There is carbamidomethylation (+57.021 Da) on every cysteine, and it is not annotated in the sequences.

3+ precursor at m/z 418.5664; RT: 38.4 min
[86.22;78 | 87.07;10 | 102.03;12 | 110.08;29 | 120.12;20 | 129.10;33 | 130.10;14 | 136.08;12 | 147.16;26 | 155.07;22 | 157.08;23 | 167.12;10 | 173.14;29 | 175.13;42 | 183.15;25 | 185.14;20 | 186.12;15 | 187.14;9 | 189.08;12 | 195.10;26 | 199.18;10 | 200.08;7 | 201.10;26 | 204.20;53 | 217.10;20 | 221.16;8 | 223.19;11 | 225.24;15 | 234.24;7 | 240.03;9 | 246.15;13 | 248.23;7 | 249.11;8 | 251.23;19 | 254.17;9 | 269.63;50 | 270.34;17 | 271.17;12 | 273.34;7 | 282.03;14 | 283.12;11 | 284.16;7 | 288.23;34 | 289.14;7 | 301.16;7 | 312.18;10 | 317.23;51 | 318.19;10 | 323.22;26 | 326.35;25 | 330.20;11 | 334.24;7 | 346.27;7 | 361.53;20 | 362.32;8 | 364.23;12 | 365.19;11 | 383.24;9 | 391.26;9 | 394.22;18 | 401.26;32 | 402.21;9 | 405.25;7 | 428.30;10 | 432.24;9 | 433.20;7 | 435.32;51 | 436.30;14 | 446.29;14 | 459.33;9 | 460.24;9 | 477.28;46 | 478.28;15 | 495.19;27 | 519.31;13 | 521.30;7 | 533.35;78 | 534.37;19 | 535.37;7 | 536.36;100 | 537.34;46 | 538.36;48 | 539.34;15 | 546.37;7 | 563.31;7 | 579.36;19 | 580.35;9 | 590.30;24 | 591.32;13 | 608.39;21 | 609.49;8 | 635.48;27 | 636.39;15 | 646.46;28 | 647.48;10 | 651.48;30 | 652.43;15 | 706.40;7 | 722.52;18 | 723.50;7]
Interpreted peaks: 86.22 immonium L/I; 533.35 y5; 204.20 y2; 317.23 y3; 477.28 b5-H2O; 129.10 y1-H2O; 110.08 immonium H; 646.46 y6; 495.19 b5; 323.22 b3; 195.10 b2; 147.16 y1; 608.39 b6; 361.53 b7++; 534.37 y5 M+1; 394.22 b4; 446.29 y4; 647.48 y6 M+1; 167.12 a2; 428.30 y4-H2O; 609.49 b6 M+1; 521.30 y10-H2O++; 248.23 b5++
Best hit: GHQATLLSELGK
Confidence in the match: 99%
Precursor error: -0.1 ppm | Explained intensity: 33% | Bond coverage: 10 of 11 | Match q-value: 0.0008 | Species: Toxoplasma gondii | Neutral mass: 1252.677 Da

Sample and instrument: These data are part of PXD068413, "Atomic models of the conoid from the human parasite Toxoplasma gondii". The sample was sourced from Toxoplasma gondii. The proteins had been digested by trypsin. Data acquired on Orbitrap Eclipse. MS2 resolution: low (0.5 m/z tolerance).